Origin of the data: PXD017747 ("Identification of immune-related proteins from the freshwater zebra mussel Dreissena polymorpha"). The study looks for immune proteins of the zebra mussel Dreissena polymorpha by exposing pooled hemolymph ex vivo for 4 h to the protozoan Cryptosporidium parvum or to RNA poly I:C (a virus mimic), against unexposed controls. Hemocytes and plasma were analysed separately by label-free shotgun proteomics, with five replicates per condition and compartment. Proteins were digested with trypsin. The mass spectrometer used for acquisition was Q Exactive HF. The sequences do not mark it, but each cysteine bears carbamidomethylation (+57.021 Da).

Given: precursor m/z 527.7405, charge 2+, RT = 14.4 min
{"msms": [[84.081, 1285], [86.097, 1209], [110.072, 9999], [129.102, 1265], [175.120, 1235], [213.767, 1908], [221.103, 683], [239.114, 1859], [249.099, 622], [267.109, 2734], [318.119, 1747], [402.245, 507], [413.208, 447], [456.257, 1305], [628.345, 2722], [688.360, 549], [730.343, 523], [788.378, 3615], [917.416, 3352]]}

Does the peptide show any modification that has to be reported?
No, none to report.

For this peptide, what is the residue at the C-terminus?
Arginine (R)

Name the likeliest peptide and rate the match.
1) HECPENLR (prob. 99%)

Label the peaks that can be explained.
86.10 -> L/I immonium | 110.07 -> H immonium | 175.12 -> y1 | 239.11 -> a2 | 249.10 -> b2-H2O | 267.11 -> b2 | 318.12 -> b5-H2O(2+) | 402.25 -> y3 | 628.35 -> y5 | 788.38 -> y6 | 917.42 -> y7